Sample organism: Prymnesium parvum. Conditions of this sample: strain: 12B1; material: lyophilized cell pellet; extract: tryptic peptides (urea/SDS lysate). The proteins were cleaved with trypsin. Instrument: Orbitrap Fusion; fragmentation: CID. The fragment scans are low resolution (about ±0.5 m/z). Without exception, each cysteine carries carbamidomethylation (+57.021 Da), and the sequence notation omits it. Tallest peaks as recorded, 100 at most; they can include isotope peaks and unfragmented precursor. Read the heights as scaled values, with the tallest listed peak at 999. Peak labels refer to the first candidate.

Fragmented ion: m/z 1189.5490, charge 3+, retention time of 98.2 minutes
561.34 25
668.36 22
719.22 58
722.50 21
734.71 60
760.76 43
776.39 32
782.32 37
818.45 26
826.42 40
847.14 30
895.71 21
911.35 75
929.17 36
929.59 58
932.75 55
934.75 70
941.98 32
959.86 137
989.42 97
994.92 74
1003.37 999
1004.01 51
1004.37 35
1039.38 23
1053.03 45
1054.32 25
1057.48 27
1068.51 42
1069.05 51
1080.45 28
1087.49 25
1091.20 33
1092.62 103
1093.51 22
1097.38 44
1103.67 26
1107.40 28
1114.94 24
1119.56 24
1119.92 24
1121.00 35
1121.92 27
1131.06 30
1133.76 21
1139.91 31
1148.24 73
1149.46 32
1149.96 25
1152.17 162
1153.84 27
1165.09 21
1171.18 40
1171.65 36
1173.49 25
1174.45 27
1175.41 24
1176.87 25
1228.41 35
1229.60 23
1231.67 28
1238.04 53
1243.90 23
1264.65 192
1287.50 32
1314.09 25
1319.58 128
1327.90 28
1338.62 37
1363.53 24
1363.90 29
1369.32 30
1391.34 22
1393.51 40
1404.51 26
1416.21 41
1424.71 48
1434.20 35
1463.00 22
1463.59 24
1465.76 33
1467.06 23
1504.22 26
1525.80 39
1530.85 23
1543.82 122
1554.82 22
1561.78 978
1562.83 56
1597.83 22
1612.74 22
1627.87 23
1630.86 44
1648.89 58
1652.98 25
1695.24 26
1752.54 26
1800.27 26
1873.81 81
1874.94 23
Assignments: 719.22 y6, 818.45 y7, 929.59 b9, 959.86 y16²⁺, 989.42 y9, 1003.37 y17²⁺, 1053.03 y18²⁺, 1092.62 b10, 1093.51 b10 13C, 1103.67 y19²⁺, 1152.17 y20²⁺, 1264.65 b12, 1319.58 y23²⁺, 1338.62 y11, 1369.32 y24²⁺, 1543.82 b15-H2O, 1561.78 b15 or b28²⁺, 1648.89 b16, 1873.81 b18, 1874.94 b18 13C
Sequence: ILQASTSEVYGDPTVSPQPEEYWGNVNCNGVR
How sure: 99%
Competing matches: none in contention
Molecular formula: C154H232N42O54S | Monoisotopic mass: 3565.6420 Da | Error: -4.7 ppm | Backbone bonds with an ion: 13 of 31 | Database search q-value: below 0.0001 | From protein: NAD-dependent epimerase/dehydratase domain-containing protein (AB1Y20_006443, A0AB34J0P3) | Residues: 119-150 | Protein's organism: Prymnesium parvum | Measured neutral mass: 3565.625 Da